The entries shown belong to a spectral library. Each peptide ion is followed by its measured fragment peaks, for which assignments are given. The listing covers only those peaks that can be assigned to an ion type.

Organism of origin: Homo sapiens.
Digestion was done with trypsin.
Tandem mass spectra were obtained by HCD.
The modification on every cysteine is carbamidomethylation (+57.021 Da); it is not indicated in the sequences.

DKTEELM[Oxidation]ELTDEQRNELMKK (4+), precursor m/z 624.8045
peak_mz = 129.10, height = 50, annotation = y1-H2O
peak_mz = 130.09, height = 9, annotation = y1-NH3
peak_mz = 147.11, height = 16, annotation = y1
peak_mz = 226.12, height = 30, annotation = b2-H2O
peak_mz = 244.13, height = 17, annotation = b2
peak_mz = 277.09, height = 15, annotation = internal-M[Oxidation]E
peak_mz = 390.17, height = 17, annotation = internal-ELM[Oxidation]
peak_mz = 474.22, height = 14, annotation = b4
peak_mz = 496.72, height = 11, annotation = b8(2+)
peak_mz = 523.79, height = 12, annotation = y8(2+)
peak_mz = 585.25, height = 16, annotation = b5-H2O
peak_mz = 588.32, height = 17, annotation = y9(2+)
peak_mz = 603.26, height = 52, annotation = b5
peak_mz = 645.83, height = 24, annotation = y10(2+)
peak_mz = 696.35, height = 100, annotation = y11(2+)
peak_mz = 698.34, height = 27, annotation = b6-H2O
peak_mz = 716.35, height = 62, annotation = b6
peak_mz = 752.89, height = 44, annotation = y12(2+)
peak_mz = 808.41, height = 16, annotation = y13-H2O(2+)
peak_mz = 817.41, height = 68, annotation = y13(2+)
peak_mz = 863.38, height = 15, annotation = b7
peak_mz = 890.93, height = 17, annotation = y14(2+)
peak_mz = 992.42, height = 38, annotation = b8
Probability: 99%

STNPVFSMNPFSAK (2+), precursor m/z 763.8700
peak_mz = 120.08, height = 48, annotation = imm. F
peak_mz = 129.10, height = 27, annotation = y1-H2O
peak_mz = 130.09, height = 6, annotation = y1-NH3
peak_mz = 147.11, height = 9, annotation = y1
peak_mz = 169.13, height = 60, annotation = internal-PV-CO
peak_mz = 171.08, height = 24, annotation = b2-H2O
peak_mz = 189.09, height = 21, annotation = b2
peak_mz = 197.13, height = 35, annotation = internal-PV
peak_mz = 201.12, height = 18, annotation = y2-NH3
peak_mz = 212.10, height = 9, annotation = internal-NP
peak_mz = 285.12, height = 12, annotation = b3-H2O
peak_mz = 303.13, height = 6, annotation = b3
peak_mz = 305.18, height = 18, annotation = y3
peak_mz = 311.17, height = 25, annotation = internal-NPV
peak_mz = 344.20, height = 6, annotation = internal-PVF
peak_mz = 383.16, height = 7, annotation = b4-NH3
peak_mz = 400.19, height = 7, annotation = b4
peak_mz = 482.23, height = 12, annotation = b5-NH3
peak_mz = 549.31, height = 43, annotation = y5
peak_mz = 663.34, height = 15, annotation = y6
peak_mz = 676.31, height = 6, annotation = internal-PVFSMN
peak_mz = 794.39, height = 28, annotation = y7
peak_mz = 881.42, height = 67, annotation = y8
peak_mz = 1028.49, height = 100, annotation = y9
peak_mz = 1127.56, height = 23, annotation = y10
peak_mz = 1224.61, height = 72, annotation = y11
Probability: 99%

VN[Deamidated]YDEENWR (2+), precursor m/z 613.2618
peak_mz = 102.06, height = 7, annotation = imm. E
peak_mz = 136.08, height = 80, annotation = imm. Y
peak_mz = 175.12, height = 21, annotation = y1
peak_mz = 215.10, height = 30, annotation = b2
peak_mz = 245.08, height = 5, annotation = internal-DE
peak_mz = 251.10, height = 47, annotation = internal-N[Deamidated]Y-CO
peak_mz = 279.10, height = 8, annotation = internal-N[Deamidated]Y
peak_mz = 350.17, height = 11, annotation = a3
peak_mz = 361.20, height = 7, annotation = y2
peak_mz = 394.12, height = 9, annotation = internal-N[Deamidated]YD
peak_mz = 475.24, height = 11, annotation = y3
peak_mz = 604.29, height = 24, annotation = y4
peak_mz = 733.33, height = 46, annotation = y5
peak_mz = 848.35, height = 100, annotation = y6
peak_mz = 1011.41, height = 31, annotation = y7
peak_mz = 1126.45, height = 87, annotation = y8
Probability: 99%

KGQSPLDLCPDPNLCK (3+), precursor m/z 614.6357
peak_mz = 129.10, height = 51, annotation = y1-H2O
peak_mz = 130.09, height = 8, annotation = y1-NH3
peak_mz = 133.04, height = 75, annotation = imm. C(cam)
peak_mz = 147.11, height = 14, annotation = y1
peak_mz = 183.15, height = 13, annotation = internal-PL-CO
peak_mz = 185.09, height = 10, annotation = internal-SP
peak_mz = 211.14, height = 46, annotation = internal-PL
peak_mz = 212.10, height = 16, annotation = internal-PN
peak_mz = 213.09, height = 22, annotation = internal-PD
peak_mz = 307.14, height = 17, annotation = y2
peak_mz = 383.20, height = 7, annotation = b4-H2O
peak_mz = 401.21, height = 10, annotation = b4
peak_mz = 413.20, height = 7, annotation = y7-H2O(2+)
peak_mz = 420.23, height = 9, annotation = y3
peak_mz = 611.35, height = 11, annotation = b6
peak_mz = 631.32, height = 100, annotation = y5
peak_mz = 708.37, height = 7, annotation = b7-H2O
peak_mz = 726.38, height = 75, annotation = b7
peak_mz = 746.35, height = 8, annotation = y6
peak_mz = 839.46, height = 47, annotation = b8
peak_mz = 843.40, height = 73, annotation = y7
peak_mz = 999.50, height = 13, annotation = b9
Probability: 99%

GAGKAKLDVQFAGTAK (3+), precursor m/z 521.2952
peak_mz = 120.08, height = 23, annotation = imm. F
peak_mz = 129.07, height = 25, annotation = b2
peak_mz = 129.10, height = 100, annotation = y1-H2O
peak_mz = 130.09, height = 39, annotation = y1-NH3
peak_mz = 147.11, height = 51, annotation = y1
peak_mz = 186.12, height = 31, annotation = internal-GK
peak_mz = 200.14, height = 18, annotation = y2-H2O
peak_mz = 218.15, height = 26, annotation = y2
peak_mz = 219.11, height = 11, annotation = internal-FA
peak_mz = 228.13, height = 14, annotation = internal-VQ
peak_mz = 257.16, height = 13, annotation = b6(2+)
peak_mz = 358.21, height = 12, annotation = y4-H2O
peak_mz = 371.22, height = 21, annotation = b8(2+)
peak_mz = 376.22, height = 38, annotation = y4
peak_mz = 385.22, height = 14, annotation = b5
peak_mz = 447.26, height = 58, annotation = y5
peak_mz = 513.31, height = 11, annotation = b6
peak_mz = 594.32, height = 67, annotation = y6
peak_mz = 705.36, height = 27, annotation = y7-NH3
peak_mz = 722.38, height = 23, annotation = y7
peak_mz = 741.43, height = 15, annotation = b8
peak_mz = 840.50, height = 15, annotation = b9
peak_mz = 1049.57, height = 13, annotation = y10
Probability: 99%